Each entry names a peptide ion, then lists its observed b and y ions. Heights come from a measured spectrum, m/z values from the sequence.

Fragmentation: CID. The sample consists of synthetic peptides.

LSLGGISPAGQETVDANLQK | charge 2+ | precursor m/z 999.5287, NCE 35
371.229 1 b(4)
388.255 3 y(3)
428.250 4 b(5)
502.298 5 y(4)
541.334 6 b(6)
573.293 11 y(10)^2+
573.336 11 y(5)
628.366 7 b(7)
637.323 1 y(12)^2+
685.849 9 y(13)^2+
688.362 23 y(6)
725.419 2 b(8)
729.365 7 y(14)^2+
785.907 2 y(15)^2+
787.431 7 y(7)
796.456 7 b(9)
814.418 2 y(16)^2+
842.929 16 y(17)^2+
853.478 4 b(10)
888.479 10 y(8)
899.471 20 y(18)^2+
942.987 5 y(19)^2+
981.536 16 b(11)
1017.521 10 y(9)
1110.579 5 b(12)
1145.580 5 y(10)
1202.601 20 y(11)
1211.627 3 b(13)
1273.638 4 y(12)
1310.695 9 b(14)
1370.691 100 y(13)
1425.722 6 b(15)
1457.723 71 y(14)
1496.759 4 b(16)
1570.807 3 y(15)
1610.802 4 b(17)
1627.829 1 y(16)
1684.850 3 y(17)
1723.886 3 b(18)
1851.945 1 b(19)
1884.966 1 y(19)

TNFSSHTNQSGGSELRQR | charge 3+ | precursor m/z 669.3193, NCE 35
216.098 10 b(2)
230.143 1 y(3)^2+
286.685 6 y(4)^2+
303.178 2 y(2)
351.206 1 y(5)^2+
363.166 6 b(3)
388.172 1 b(7)^2+
423.233 1 y(7)^2+
445.194 1 b(8)^2+
450.198 1 b(4)
451.744 2 y(8)^2+
459.279 1 y(3)
495.260 6 y(9)^2+
509.223 1 b(9)^2+
559.289 4 y(10)^2+
572.363 4 y(4)
581.250 1 b(11)^2+
609.760 1 b(12)^2+
616.311 17 y(11)^2+
653.276 3 b(13)^2+
666.834 1 y(12)^2+
674.289 1 b(6)
701.405 1 y(5)
717.798 1 b(14)^2+
735.364 44 y(13)^2+
774.340 1 b(15)^2+
775.337 3 b(7)
778.880 57 y(14)^2+
788.437 1 y(6)
822.396 100 y(15)^2+
845.459 1 y(7)
852.390 1 b(16)^2+
889.380 2 b(8)
895.930 87 y(16)^2+
902.480 1 y(8)
916.420 4 b(17)^2+
952.952 3 y(17)^2+
989.512 1 y(9)
1017.438 1 b(9)
1104.470 1 b(10)
1161.492 1 b(11)
1231.614 1 y(11)
1305.545 1 b(13)
1434.588 1 b(14)

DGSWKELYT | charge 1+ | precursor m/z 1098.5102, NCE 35
396.213 1 y(3)
446.167 2 b(4)
525.255 1 y(4)
574.262 5 b(5)
653.350 4 y(5)
703.305 17 b(6)
816.389 44 b(7)
839.430 3 y(6)
926.462 2 y(7)
979.452 100 b(8)
983.483 20 y(8)

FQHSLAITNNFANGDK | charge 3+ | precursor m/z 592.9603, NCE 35
207.100 1 b(3)^2+
217.106 1 y(4)^2+
262.140 4 y(2)
276.134 9 b(2)
307.158 1 b(5)^2+
319.161 13 y(3)
326.158 2 y(6)^2+
342.677 3 b(6)^2+
383.180 4 y(7)^2+
399.219 22 b(7)^2+
413.193 5 b(3)
433.204 31 y(4)
449.743 37 b(8)^2+
500.225 3 b(4)
504.241 100 y(5)
506.764 37 b(9)^2+
547.267 27 y(10)^2+
563.786 64 b(10)^2+
613.309 7 b(5)
637.320 64 b(11)^2+
639.328 2 y(12)^2+
651.310 72 y(6)
684.346 41 b(6)
751.373 8 y(14)^2+
765.353 51 y(7)
797.430 72 b(7)
815.884 24 b(15)^2+
879.396 49 y(8)
898.478 16 b(8)
980.443 33 y(9)
1012.521 4 b(9)
1093.527 2 y(10)
1126.564 2 b(10)
1164.564 1 y(11)
1273.632 1 b(11)
1277.648 1 y(12)
1501.739 1 y(14)

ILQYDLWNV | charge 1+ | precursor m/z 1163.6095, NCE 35
355.234 1 b(3)
418.208 1 y(3)
518.297 2 b(4)
531.293 2 y(4)
633.324 15 b(5)
646.320 5 y(5)
746.408 38 b(6)
809.383 7 y(6)
932.488 100 b(7)
937.441 11 y(7)
1046.531 58 b(8)
1050.526 1 y(8)

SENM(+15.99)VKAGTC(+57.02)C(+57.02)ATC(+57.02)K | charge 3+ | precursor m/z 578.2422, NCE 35
217.082 9 b(2)
240.118 1 y(4)^2+
307.143 2 y(2)
320.133 1 y(5)^2+
331.125 2 b(3)
353.165 1 b(6)^2+
400.148 5 y(6)^2+
408.191 5 y(3)
417.195 1 b(8)^2+
450.672 6 y(7)^2+
467.719 2 b(9)^2+
478.160 5 b(4)
479.183 8 y(8)^2+
479.228 8 y(4)
514.702 7 y(9)^2+
547.734 11 b(10)^2+
578.749 1 y(10)^2+
628.283 16 y(11)^2+
639.259 10 y(5)
663.268 2 b(12)^2+
701.801 15 y(12)^2+
705.324 3 b(6)
713.792 5 b(13)^2+
758.822 100 y(13)^2+
776.361 3 b(7)
793.807 7 b(14)^2+
799.290 7 y(6)
823.344 2 y(14)^2+
833.382 2 b(8)
900.337 2 y(7)
934.430 1 b(9)
957.359 2 y(8)
1028.396 3 y(9)
1094.460 1 b(10)
1156.491 1 y(10)

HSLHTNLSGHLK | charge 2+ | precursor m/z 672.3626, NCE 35
225.098 22 b(2)
260.197 5 y(2)
327.700 1 y(6)^2+
338.182 10 b(3)
345.670 1 b(6)^2+
397.256 3 y(3)
402.212 1 b(7)^2+
435.246 1 y(8)^2+
445.728 1 b(8)^2+
454.277 9 y(4)
474.238 2 b(9)^2+
475.241 12 b(4)
503.775 13 y(9)^2+
541.309 16 y(5)
542.768 58 b(10)^2+
560.317 10 y(10)^2+
576.289 15 b(5)
599.310 64 b(11)^2+
603.833 60 y(11)^2+
654.393 100 y(6)
690.332 5 b(6)
768.436 20 y(7)
803.416 12 b(7)
869.484 49 y(8)
890.448 7 b(8)
947.469 9 b(9)
1006.543 67 y(9)
1084.528 14 b(10)
1119.627 53 y(10)
1197.612 4 b(11)
1206.659 12 y(11)

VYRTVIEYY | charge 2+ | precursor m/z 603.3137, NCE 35
182.081 16 y(1)
260.648 1 b(4)^2+
263.139 3 b(2)
310.182 1 b(5)^2+
345.145 65 y(2)
366.724 1 b(6)^2+
419.240 12 b(3)
431.245 5 b(7)^2+
472.248 1 y(7)^2+
474.187 17 y(3)
512.777 86 b(8)^2+
520.288 3 b(4)
553.779 1 y(8)^2+
587.271 11 y(4)
619.356 24 b(5)
686.340 1 y(5)
732.440 72 b(6)
787.387 6 y(6)
861.483 100 b(7)
943.488 6 y(7)
1024.546 66 b(8)
1106.552 1 y(8)